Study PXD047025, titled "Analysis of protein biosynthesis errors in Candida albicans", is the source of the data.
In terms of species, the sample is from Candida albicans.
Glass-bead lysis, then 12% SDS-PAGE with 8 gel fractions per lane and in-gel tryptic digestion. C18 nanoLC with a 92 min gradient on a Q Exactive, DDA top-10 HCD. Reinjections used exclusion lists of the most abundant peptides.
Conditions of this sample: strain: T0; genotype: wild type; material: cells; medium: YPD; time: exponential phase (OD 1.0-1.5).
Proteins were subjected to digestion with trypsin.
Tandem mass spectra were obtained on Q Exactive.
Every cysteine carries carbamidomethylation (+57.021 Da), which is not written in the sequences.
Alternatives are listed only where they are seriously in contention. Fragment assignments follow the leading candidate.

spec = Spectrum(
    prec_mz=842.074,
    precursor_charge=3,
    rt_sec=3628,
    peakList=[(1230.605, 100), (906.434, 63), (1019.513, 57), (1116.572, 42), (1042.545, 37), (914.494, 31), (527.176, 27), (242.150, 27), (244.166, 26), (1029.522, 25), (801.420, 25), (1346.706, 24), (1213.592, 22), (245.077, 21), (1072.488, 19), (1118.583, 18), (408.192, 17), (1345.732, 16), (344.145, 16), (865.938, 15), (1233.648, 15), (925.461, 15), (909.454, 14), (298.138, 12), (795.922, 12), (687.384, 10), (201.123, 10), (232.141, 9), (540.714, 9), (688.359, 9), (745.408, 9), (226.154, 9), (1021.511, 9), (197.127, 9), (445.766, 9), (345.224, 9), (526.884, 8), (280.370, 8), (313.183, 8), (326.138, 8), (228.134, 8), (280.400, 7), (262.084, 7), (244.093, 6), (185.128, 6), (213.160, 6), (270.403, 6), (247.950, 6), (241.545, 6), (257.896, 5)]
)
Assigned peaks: none made
Top candidate: no confident match
Precursor neutral mass: 2523.200 Da